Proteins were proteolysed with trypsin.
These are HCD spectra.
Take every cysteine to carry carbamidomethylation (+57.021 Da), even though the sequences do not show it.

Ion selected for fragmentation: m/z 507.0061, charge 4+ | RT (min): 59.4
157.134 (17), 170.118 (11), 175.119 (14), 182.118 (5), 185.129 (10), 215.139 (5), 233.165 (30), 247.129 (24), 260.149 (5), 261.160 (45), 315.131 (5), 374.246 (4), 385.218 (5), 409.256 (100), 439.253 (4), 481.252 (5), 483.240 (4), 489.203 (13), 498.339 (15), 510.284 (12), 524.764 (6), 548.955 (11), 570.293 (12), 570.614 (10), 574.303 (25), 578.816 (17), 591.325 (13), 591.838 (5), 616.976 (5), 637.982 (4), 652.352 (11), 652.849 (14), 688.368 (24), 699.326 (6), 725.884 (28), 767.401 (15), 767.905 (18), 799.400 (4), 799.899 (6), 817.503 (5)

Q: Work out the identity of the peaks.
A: {"175.119": "y1 +R", "498.339": "y4 +PLI", "817.503": "y6 +YR", "409.256": "y6^2+", "510.284": "y8^2+ +SD", "578.816": "y9^2+ +H", "652.352": "y10^2+ +F", "725.884": "y11^2+ +F", "799.400": "y12^2+ +M[Oxidation]", "637.982": "y15^3+ +ADQ", "185.129": "b2 +IA", "570.293": "y9-NH3^2+", "767.401": "y12-CH4SO^2+", "157.134": "a2", "315.131": "int(ADQ)", "652.849": "y10^2+ isotope", "767.905": "y12-CH4SO^2+ isotope", "799.899": "y12^2+ isotope"}

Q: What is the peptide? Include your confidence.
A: IADQM[Oxidation]FFHSDYRPLIR, 99%

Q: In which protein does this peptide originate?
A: PH-interacting protein (PHIP, Q8WWQ0), residues 552 to 567.